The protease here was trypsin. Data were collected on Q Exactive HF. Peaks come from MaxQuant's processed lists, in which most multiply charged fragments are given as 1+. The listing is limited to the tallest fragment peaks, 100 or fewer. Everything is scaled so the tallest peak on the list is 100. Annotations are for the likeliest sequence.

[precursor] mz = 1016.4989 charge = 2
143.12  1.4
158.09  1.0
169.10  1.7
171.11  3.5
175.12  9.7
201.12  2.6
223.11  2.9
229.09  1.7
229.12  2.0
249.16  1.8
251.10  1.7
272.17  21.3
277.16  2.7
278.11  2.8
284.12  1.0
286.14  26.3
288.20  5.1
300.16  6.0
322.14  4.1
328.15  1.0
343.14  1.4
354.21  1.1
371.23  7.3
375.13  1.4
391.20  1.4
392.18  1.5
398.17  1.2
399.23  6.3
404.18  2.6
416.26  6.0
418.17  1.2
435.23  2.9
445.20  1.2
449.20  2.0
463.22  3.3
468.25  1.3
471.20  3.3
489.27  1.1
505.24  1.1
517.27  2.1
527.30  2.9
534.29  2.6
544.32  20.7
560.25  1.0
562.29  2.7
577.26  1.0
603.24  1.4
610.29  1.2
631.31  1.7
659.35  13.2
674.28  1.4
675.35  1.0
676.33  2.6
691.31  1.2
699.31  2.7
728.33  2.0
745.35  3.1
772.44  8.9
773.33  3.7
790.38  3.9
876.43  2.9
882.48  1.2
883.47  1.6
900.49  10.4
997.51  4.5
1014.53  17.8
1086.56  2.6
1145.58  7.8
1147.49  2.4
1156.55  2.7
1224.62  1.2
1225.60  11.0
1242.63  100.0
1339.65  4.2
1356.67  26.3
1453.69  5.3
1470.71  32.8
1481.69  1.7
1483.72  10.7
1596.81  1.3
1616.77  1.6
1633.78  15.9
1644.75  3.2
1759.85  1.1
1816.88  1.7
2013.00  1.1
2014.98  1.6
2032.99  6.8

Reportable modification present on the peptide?
Nope.

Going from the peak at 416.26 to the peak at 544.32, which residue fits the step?
The gap amounts to 128.06; the matching residue is glutamine (Q) at residue mass 128.06.

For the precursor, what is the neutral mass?
Mass (neutral) 2030.983 Da, computed as (m/z − 1.00728) × 2.

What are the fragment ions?
175.12 (y1) | 288.20 (y2) | 416.26 (y3) | 544.32 (y4) | 659.35 (y5) | 772.44 (y6) | 900.49 (y7) | 1014.53 (y8) | 1145.58 (y9) | 1242.63 (y10) | 1356.67 (y11) | 1470.71 (y12) | 1633.78 (y13) | 171.11 (b2) | 286.14 (b3) | 399.23 (b4) | 562.29 (b5) | 676.33 (b6) | 790.38 (b7) | 158.09 (y1-NH3) | 527.30 (y4-NH3) | 882.48 (y7-H2O) | 883.47 (y7-NH3) | 997.51 (y8-NH3) | 1224.62 (y10-H2O) | 1225.60 (y10-NH3) | 1339.65 (y11-NH3) | 1453.69 (y12-NH3) | 143.12 (a2) | 371.23 (a4) | 534.29 (a5) | 201.12 (internal DL-CO) | 229.09 (internal NN) | 229.12 (internal DL) | 249.16 (internal LY-CO) | 277.16 (internal LY) | 278.11 (internal YN) | 300.16 (internal ADL) | 343.14 (internal NPM) | 391.20 (internal LYN) | 392.18 (internal DLY) | 463.22 (internal ADLY) | 505.24 (internal LYNN) | 699.31 (internal PMNQLD)

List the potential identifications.
VADLYNNPMNQLDQQLR
Confidence: near certain, 99%
Close rivals: none

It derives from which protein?
Major membrane protein I (mmpI3, A0ABY3YTV6), residues 275 to 291.

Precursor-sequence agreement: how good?
Compared with the calculated m/z (1016.4995), the error amounts to -0.6 ppm.

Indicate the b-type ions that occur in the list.
b2, b3, b4, b5, b6 and b7.